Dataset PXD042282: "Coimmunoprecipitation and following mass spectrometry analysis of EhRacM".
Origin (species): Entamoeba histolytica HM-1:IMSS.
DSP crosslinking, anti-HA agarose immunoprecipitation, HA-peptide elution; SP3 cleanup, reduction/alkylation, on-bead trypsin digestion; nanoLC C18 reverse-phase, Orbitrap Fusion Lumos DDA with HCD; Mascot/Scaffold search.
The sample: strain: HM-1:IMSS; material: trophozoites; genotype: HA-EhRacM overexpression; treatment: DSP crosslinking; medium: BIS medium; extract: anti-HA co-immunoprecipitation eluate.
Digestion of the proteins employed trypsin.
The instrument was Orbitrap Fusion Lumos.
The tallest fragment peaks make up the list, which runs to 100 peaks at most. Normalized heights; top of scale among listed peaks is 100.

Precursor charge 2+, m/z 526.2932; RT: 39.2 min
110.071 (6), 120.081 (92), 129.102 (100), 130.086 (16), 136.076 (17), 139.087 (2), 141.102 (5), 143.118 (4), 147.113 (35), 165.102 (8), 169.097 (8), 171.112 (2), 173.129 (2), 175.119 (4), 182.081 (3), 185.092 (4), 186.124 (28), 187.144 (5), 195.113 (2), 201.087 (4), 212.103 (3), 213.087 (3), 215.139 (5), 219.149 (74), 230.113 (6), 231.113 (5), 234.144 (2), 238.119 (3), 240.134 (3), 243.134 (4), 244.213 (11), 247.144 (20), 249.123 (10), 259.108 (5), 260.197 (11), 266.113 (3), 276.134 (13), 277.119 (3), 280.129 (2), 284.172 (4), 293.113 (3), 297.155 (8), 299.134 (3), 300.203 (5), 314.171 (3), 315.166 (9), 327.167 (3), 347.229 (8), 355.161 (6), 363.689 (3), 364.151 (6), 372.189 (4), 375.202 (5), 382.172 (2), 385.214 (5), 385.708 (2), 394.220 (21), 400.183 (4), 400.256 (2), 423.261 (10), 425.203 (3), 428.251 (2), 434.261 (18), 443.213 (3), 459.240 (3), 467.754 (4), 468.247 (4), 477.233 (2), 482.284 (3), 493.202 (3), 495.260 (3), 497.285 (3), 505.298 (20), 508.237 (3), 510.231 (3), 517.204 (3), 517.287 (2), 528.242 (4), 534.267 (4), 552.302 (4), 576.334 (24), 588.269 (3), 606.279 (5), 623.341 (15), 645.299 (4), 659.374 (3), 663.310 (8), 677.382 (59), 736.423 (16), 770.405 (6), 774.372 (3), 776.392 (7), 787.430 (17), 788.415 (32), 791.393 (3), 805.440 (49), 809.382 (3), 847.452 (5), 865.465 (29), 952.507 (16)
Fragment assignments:
- F immonium, 120.08
- y1-H2O, 129.10
- y1-NH3, 130.09
- y1, 147.11
- QT-H2O internal, 212.10
- a2, 219.15
- QT internal, 230.11
- b2, 247.14
- y2, 260.20
- FQ internal, 276.13
- y3, 347.23
- QTAA internal, 372.19
- b3, 375.20
- y8-H2O++, 394.22
- y4, 434.26
- y9-H2O++, 467.75
- y9-NH3++, 468.25
- y5, 505.30
- precursor-H2O++, 517.29
- y6, 576.33
- y7-H2O, 659.37
- y7, 677.38
- b8-H2O, 774.37
- y8-H2O, 787.43
- y8-NH3, 788.42
- y8, 805.44
- y9, 952.51
Putative peptide: VFQTAASSIK (0.99)
Mods: none; Theoretical neutral mass: 1050.5710 Da; Error: +0.8 ppm; Backbone bonds with an ion: 9 of 9; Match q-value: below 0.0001; Protein match: Rab family GTPase (EHI_040310, A0A8U0WPB0); Protein positions: 157-166; Organism: Entamoeba histolytica; Order taken from the database: none